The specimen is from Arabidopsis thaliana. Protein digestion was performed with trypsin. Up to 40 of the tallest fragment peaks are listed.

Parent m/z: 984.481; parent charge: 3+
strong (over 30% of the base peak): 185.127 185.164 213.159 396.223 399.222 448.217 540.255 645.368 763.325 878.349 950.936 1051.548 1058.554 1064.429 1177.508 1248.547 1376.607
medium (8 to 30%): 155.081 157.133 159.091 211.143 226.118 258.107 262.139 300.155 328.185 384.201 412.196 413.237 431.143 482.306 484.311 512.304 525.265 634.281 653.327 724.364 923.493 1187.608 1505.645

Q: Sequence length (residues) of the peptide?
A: 26 amino acid residues.

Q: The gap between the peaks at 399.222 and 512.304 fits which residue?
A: The gap comes to 113.082. The residue that fits is leucine or isoleucine (L/I), residue mass 113.084.

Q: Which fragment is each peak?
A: internal PG (155.081), a2 (157.133), imm W (159.091), b2 (185.127), internal LV-28 (185.164), internal LP (211.143), internal LV (213.159), internal QP (226.118), internal QE (258.107), y2 (262.139), internal LVD (328.185), internal QPGI (396.223), b4 (399.222), internal WQP (412.196), y3 (448.217), a5 (484.311), b5 (512.304), internal PGIQE (525.265), internal PAGWQ (540.255), y4 (634.281), y5 (763.325), y6 (878.349), b9 (923.493), y16(2+) (950.936), b10 (1051.548), y7 (1064.429), y8 (1177.508), b12-18 (1187.608), y9 (1248.547), y11 (1376.607), y12 (1505.645)

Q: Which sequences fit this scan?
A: {"ALVDLPAGWQPGIQEGAALWDEE[Carbamidomethyl]WDK": "85%"}

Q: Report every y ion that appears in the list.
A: y2, y3, y4, y5, y6, y7, y8, y9, y11, y12 and y16.

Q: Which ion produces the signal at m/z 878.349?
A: The m/z 878.349 peak is y6, meaning the last 6 residues (DEEWDK), charge 1+.

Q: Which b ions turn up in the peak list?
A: b2, b4, b5, b9 and b10.